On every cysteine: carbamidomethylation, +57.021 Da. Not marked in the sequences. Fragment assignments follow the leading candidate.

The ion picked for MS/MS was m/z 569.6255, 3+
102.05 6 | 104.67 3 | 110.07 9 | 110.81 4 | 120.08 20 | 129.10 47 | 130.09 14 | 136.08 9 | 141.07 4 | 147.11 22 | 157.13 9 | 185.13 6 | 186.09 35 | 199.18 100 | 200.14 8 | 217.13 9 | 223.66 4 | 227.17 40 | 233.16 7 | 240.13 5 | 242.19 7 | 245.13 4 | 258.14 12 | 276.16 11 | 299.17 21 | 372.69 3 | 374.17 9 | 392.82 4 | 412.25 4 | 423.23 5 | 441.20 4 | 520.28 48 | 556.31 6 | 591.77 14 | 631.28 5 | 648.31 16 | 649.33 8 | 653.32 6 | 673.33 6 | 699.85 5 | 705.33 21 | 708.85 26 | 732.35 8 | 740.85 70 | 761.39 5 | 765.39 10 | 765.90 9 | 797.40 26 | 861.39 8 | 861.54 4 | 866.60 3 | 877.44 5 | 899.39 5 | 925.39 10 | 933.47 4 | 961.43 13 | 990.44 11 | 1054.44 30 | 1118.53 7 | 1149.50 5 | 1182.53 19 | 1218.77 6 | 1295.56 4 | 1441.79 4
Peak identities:
m/z 147.11: y1
m/z 276.16: y2
m/z 423.23: y3
m/z 520.28: y4
m/z 649.33: y5
m/z 925.39: y7
m/z 1054.44: y8
m/z 1182.53: y9
m/z 591.77: y9^2
m/z 648.31: y10^2
m/z 705.33: y11^2
m/z 740.85: y12^2
m/z 797.40: y13^2
m/z 227.17: b2
m/z 412.25: b4
m/z 129.10: y1-H2O
m/z 130.09: y1-NH3
m/z 258.14: y2-H2O
m/z 990.44: y8-CH4SO
m/z 1118.53: y9-CH4SO
m/z 673.33: y11-CH4SO^2
m/z 708.85: y12-CH4SO^2
m/z 199.18: a2
m/z 157.13: LA-CO internal
m/z 185.13: LA internal
m/z 186.09: AN internal
m/z 217.13: PF-CO internal
m/z 242.19: LK internal
m/z 245.13: PF internal
m/z 299.17: LAN internal
m/z 102.05: immonium E
m/z 120.08: immonium F
Sequences that fit:
* LLANLKEM(+15.99)EEPFEK (prob. 99%)
Theoretical neutral mass: 1705.8597 Da | Share of listed intensity explained: 79% | Backbone bonds with an ion: 12 of 13 | Protein match: Adenylosuccinate lyase (ADSL, P30566) | Protein positions: 271-284 | Taxon: Homo sapiens | Precursor neutral mass: 1705.855 Da | Order taken from the database: M8-E9

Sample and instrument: Source organism: Homo sapiens. Proteins were cut into peptides with trypsin. The experiment used HCD for fragmentation.